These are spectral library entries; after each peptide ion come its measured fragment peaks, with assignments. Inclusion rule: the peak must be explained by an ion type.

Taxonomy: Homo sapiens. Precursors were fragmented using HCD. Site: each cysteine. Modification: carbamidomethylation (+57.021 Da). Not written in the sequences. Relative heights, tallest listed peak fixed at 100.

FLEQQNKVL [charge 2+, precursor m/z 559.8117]
101.0708: 6.0 "imm(Q)"
102.0550: 7.0 "imm(E)"
120.0803: 100.0 "imm(F)"
132.1013: 15.9 "y1"
231.1707: 7.7 "y2"
233.1644: 97.1 "a2"
243.1447: 7.4 "b2-H2O"
257.1267: 3.5 "internal-QQ"
261.1593: 34.3 "b2"
342.2148: 2.4 "internal-NKV"
359.2684: 4.9 "y3"
371.2040: 5.2 "internal-QNK"
390.2053: 7.7 "b3"
470.2773: 3.2 "internal-QNKV"
473.3108: 7.7 "y4"
518.2639: 2.4 "b4"
601.3691: 10.5 "y5"
628.3004: 9.3 "b5-H2O"
646.3256: 7.1 "b5"
712.4069: 7.8 "y6-NH3"
729.4251: 10.5 "y6"
760.3737: 5.8 "b6"
840.4542: 14.7 "y7-H2O"
858.4634: 42.9 "y7"
888.4518: 11.1 "b7"
971.5555: 9.1 "y8"
987.5391: 6.4 "b8"
Match probability: 0.99

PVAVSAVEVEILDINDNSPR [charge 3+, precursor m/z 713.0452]
169.1335: 5.8 "a2"
175.1193: 6.5 "y1"
197.1289: 15.0 "b2"
201.1243: 24.6 "internal-VE-CO"
229.1186: 20.4 "internal-VE"
243.1337: 6.1 "internal-EI"
268.1665: 12.9 "b3"
272.1720: 19.4 "y2"
342.2029: 7.7 "internal-VEI"
359.2032: 5.6 "y3"
367.2355: 8.3 "b4"
473.2475: 30.5 "y4"
507.2938: 8.8 "b6-H2O"
525.3062: 25.5 "b6"
588.2769: 17.2 "y5"
624.3719: 34.8 "b7"
702.3189: 67.7 "y6"
753.4187: 51.4 "b8"
815.4043: 46.5 "y7"
852.4838: 19.3 "b9"
913.4020: 13.4 "y8-NH3"
930.4292: 100.0 "y8"
981.5284: 62.8 "b10"
1026.4911: 7.2 "y9-NH3"
1043.5081: 63.5 "y9"
1094.6122: 6.5 "b11"
1156.5928: 13.9 "y10"
Match probability: 0.99

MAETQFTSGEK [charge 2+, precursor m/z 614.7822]
129.1034: 14.9 "y1-H2O"
130.0871: 6.0 "y1-NH3"
147.1140: 9.5 "y1"
175.0915: 93.8 "a2"
201.0887: 13.1 "internal-AE"
203.0867: 86.0 "b2"
213.0884: 8.9 "internal-ET-H2O"
230.1155: 8.5 "internal-TQ"
231.0991: 3.5 "internal-ET"
258.1465: 6.0 "y2-H2O"
302.1360: 6.1 "internal-AET"
332.1300: 33.4 "b3"
333.1792: 14.6 "y3"
377.1847: 6.0 "internal-TQF"
415.1673: 6.1 "b4-H2O"
420.2113: 32.3 "y4"
433.1785: 6.6 "b4"
521.2614: 51.3 "y5"
540.2604: 11.9 "y10-H2O(2+)"
650.3156: 7.5 "y6-H2O"
668.3308: 73.5 "y6"
778.3829: 6.7 "y7-H2O"
779.3674: 24.4 "y7-NH3"
796.3911: 39.4 "y7"
879.4308: 7.5 "y8-H2O"
897.4383: 89.6 "y8"
1008.4763: 21.4 "y9-H2O"
1026.4823: 100.0 "y9"
1079.5021: 10.4 "y10-H2O"
1097.5201: 62.4 "y10"
Match probability: 0.99

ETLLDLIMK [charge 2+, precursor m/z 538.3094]
129.1030: 10.9 "y1-H2O"
130.0869: 13.5 "y1-NH3"
147.1136: 24.7 "y1"
199.1818: 15.6 "internal-LL-CO"
203.1038: 17.5 "a2"
213.0879: 30.7 "b2-H2O"
227.1768: 11.8 "internal-LL"
229.1194: 18.8 "internal-LD"
231.0990: 13.4 "b2"
260.1432: 5.0 "y2-H2O"
278.1544: 62.1 "y2"
326.1732: 15.8 "b3-H2O"
342.2032: 59.0 "internal-LLD"
391.2380: 25.6 "y3"
439.2571: 6.0 "b4-H2O"
455.2892: 20.9 "internal-LLDL"
504.3224: 27.7 "y4"
554.2856: 12.5 "b5-H2O"
619.3508: 100.0 "y5"
732.4333: 90.6 "y6"
845.5174: 32.7 "y7"
946.5673: 3.8 "y8"
Match probability: 0.99

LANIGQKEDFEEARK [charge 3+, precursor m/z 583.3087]
120.0814: 6.6 "imm(F)"
129.1029: 19.1 "y1-H2O"
157.1350: 52.3 "a2"
185.1303: 37.4 "b2"
186.0890: 7.7 "internal-AN"
200.1408: 38.1 "internal-NI-CO"
228.1356: 8.1 "internal-NI"
299.1734: 49.5 "b3"
374.2528: 21.5 "y3"
390.2093: 5.1 "y6(2+)"
503.2955: 22.3 "y4"
576.2946: 20.4 "y9(2+)"
577.6374: 5.6 "precursor-NH3(3+)"
631.8115: 15.2 "y10-NH3(2+)"
632.3382: 25.3 "y5"
659.8293: 15.4 "y11-H2O(2+)"
668.8325: 100.0 "y11(2+)"
725.3744: 44.1 "y12(2+)"
773.3962: 6.5 "y13-H2O(2+)"
773.8807: 14.0 "y13-NH3(2+)"
779.4087: 18.0 "y6"
782.3964: 72.2 "y13(2+)"
809.4027: 12.7 "y14-NH3(2+)"
817.9174: 52.6 "y14(2+)"
894.4355: 25.9 "y7"
1023.4774: 33.2 "y8"
1151.5802: 16.8 "y9"
1336.6454: 8.0 "y11"
Match probability: 0.99